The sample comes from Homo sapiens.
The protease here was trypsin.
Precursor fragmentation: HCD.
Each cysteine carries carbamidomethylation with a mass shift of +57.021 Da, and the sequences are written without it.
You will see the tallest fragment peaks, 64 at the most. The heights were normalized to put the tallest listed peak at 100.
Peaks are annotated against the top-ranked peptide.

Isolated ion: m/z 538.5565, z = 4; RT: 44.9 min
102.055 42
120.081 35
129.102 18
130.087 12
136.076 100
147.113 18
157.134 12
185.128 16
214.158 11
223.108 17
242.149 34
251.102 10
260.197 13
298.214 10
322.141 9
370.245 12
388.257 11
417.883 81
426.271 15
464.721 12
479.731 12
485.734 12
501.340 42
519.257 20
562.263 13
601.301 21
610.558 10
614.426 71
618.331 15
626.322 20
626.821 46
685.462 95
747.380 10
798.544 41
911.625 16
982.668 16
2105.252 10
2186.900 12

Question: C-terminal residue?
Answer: Residue: lysine (K).

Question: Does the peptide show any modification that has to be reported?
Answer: Nope.

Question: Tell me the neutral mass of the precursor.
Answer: Mass (neutral) 2150.197 Da, computed as (m/z − 1.00728) × 4.

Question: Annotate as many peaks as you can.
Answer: 147.113 -> y1+ +K | 260.197 -> y2+ +L | 388.257 -> y3+ +Q | 501.340 -> y4+ +L | 614.426 -> y5+ +L | 685.462 -> y6+ +A | 798.544 -> y7+ +L | 911.625 -> y8+ +L | 982.668 -> y9+ +A | 242.149 -> b2+ +QL | 519.257 -> b4+ +YN | 618.331 -> b5+ +V | 129.102 -> y1-H2O+ | 130.087 -> y1-NH3+ | 370.245 -> y3-H2O+ | 601.301 -> b5-NH3+ | 214.158 -> a2+ | 157.134 -> AL-CO internal | 185.128 -> AL internal | 223.108 -> SY-CO internal | 251.102 -> SY internal | 298.214 -> ALL internal | 322.141 -> SYA internal | 426.271 -> ALLQ internal | 102.055 -> immonium E | 136.076 -> immonium Y

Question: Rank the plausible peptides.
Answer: QLYNVEATSYALLALLQLK, probability 99%

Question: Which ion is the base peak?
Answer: The peak at m/z 136.076 is assigned to immonium Y, which represents the immonium ion of tyrosine.